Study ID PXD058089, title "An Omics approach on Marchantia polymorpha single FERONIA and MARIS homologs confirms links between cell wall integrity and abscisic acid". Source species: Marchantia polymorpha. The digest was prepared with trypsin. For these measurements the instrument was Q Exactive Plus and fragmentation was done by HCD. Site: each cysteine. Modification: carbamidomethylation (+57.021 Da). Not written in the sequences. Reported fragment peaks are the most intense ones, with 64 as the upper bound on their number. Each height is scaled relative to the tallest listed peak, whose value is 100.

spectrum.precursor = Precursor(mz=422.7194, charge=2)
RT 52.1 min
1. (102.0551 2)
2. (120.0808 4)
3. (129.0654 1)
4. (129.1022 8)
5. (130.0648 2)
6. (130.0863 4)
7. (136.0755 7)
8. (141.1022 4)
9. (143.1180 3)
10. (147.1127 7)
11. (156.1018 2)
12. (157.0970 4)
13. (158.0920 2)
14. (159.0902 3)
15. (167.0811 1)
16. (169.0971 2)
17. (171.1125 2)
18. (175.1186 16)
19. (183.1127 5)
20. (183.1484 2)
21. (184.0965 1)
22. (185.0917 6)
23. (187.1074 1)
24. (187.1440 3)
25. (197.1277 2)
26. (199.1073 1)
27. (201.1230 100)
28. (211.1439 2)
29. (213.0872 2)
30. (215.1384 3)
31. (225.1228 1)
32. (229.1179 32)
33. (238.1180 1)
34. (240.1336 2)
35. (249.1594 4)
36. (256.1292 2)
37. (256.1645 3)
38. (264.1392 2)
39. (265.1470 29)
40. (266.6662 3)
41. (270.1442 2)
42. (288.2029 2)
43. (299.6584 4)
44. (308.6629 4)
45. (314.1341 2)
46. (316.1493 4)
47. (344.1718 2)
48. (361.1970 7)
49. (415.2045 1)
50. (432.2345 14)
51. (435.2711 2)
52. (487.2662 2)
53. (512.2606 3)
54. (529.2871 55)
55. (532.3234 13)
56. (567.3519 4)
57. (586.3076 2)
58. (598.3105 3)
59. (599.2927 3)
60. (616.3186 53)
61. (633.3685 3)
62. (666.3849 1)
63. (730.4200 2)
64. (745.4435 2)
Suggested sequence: DLSPAWR 0.99
Modifications: none
Elemental formula: C38H57N11O11
Calculated monoisotopic mass: 843.4239 Da
Bond coverage: 5 of 6
Assigned peaks:
1. (102.0551 2) none
2. (120.0808 4) none
3. (129.0654 1) none
4. (129.1022 8) none
5. (130.0648 2) none
6. (130.0863 4) none
7. (136.0755 7) none
8. (141.1022 4) internal-PA-28
9. (143.1180 3) none
10. (147.1127 7) none
11. (156.1018 2) none
12. (157.0970 4) internal-SP-28
13. (158.0920 2) y1-17
14. (159.0902 3) immonium W
15. (167.0811 1) internal-SP-18
16. (169.0971 2) internal-PA
17. (171.1125 2) none
18. (175.1186 16) y1
19. (183.1127 5) none
20. (183.1484 2) none
21. (184.0965 1) none
22. (185.0917 6) internal-SP
23. (187.1074 1) none
24. (187.1440 3) none
25. (197.1277 2) none
26. (199.1073 1) none
27. (201.1230 100) a2
28. (211.1439 2) none
29. (213.0872 2) none
30. (215.1384 3) none
31. (225.1228 1) none
32. (229.1179 32) b2
33. (238.1180 1) internal-SPA-18
34. (240.1336 2) none
35. (249.1594 4) none
36. (256.1292 2) internal-SPA
37. (256.1645 3) none
38. (264.1392 2) none
39. (265.1470 29) y4(2+)
40. (266.6662 3) none
41. (270.1442 2) none
42. (288.2029 2) none
43. (299.6584 4) y5-18(2+)
44. (308.6629 4) y5(2+)
45. (314.1341 2) none
46. (316.1493 4) b3
47. (344.1718 2) y2-17
48. (361.1970 7) y2
49. (415.2045 1) y3-17
50. (432.2345 14) y3
51. (435.2711 2) none
52. (487.2662 2) none
53. (512.2606 3) y4-17
54. (529.2871 55) y4
55. (532.3234 13) none
56. (567.3519 4) none
57. (586.3076 2) none
58. (598.3105 3) y5-18
59. (599.2927 3) y5-17
60. (616.3186 53) y5
61. (633.3685 3) none
62. (666.3849 1) none
63. (730.4200 2) none
64. (745.4435 2) none